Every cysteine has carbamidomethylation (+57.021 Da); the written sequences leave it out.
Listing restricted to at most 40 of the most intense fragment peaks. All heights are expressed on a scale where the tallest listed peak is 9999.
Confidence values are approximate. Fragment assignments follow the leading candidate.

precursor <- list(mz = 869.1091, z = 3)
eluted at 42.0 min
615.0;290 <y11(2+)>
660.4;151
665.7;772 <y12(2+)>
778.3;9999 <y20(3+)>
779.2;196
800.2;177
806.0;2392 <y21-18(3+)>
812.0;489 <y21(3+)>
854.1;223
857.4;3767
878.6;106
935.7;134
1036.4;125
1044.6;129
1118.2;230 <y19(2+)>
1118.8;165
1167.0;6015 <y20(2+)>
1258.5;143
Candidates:
1. DGTPFW(+31.99)NLLTVTPIKDDQGNTIK (weak, 40%)
Measured neutral mass: 2604.305 Da

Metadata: Taxon: Arabidopsis thaliana. Conditions of this sample: material: recombinant phototropin2 protein; genotype: wild type Phot2. Protease: trypsin. Instrument: LTQ Orbitrap (fragmentation by CID). Fragment m/z values are accurate only to about 0.5.